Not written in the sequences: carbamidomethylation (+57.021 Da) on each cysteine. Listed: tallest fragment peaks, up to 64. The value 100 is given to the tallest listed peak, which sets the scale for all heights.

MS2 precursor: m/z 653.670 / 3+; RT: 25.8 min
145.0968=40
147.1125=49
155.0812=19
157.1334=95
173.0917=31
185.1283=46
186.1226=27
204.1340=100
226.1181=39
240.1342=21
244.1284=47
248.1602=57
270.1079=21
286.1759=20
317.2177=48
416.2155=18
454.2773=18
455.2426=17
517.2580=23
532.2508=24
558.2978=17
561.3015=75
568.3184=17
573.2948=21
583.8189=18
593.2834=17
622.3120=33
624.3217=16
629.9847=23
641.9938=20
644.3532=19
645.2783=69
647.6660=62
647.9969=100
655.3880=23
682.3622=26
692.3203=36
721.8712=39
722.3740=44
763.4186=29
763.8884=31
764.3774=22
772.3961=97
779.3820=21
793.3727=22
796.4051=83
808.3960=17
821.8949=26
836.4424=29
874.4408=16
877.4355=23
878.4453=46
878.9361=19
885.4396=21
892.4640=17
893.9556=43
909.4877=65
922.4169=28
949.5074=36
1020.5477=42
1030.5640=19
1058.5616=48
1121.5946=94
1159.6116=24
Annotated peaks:
a2 145.0968
y1 147.1125
b2-H2O 155.0812
b2 173.0917
y2-H2O 186.1226
y2 204.1340
int(DK) 244.1284
b3-H2O 270.1079
y3 317.2177
b4 416.2155
y4 454.2773
b5 517.2580
y5 568.3184
b10-H2O++ 573.2948
y10++ 583.8189
y16+++ 629.9847
parent-H2O+++ 647.6660
parent-NH3+++ 647.9969
y6 682.3622
y12++ 721.8712
y12++ isotope 722.3740
y13-NH3++ 763.8884
y13++ 772.3961
y7-NH3 779.3820
b7 793.3727
y7 796.4051
b14++ 821.8949
y14++ 836.4424
y15-NH3++ 885.4396
y8-NH3 892.4640
y15++ 893.9556
y8 909.4877
b8 922.4169
y9-NH3 1020.5477
Peptide: ATDKTFEEKLNNNHLGK
ID confidence: 99%
PTMs: none
Formula: C84H135N25O29
Calculated monoisotopic mass: 1957.9858 Da
Share of listed intensity explained: 56%
Backbone bonds with an ion: 15 of 16
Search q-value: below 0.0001
Measured neutral mass: 1957.988 Da
Stretches of unproven order: F6-E7

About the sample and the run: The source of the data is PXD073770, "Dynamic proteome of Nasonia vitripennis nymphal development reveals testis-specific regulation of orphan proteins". The sample was sourced from Nasonia vitripennis. Digestion was done with trypsin. Instrument = Q Exactive HF.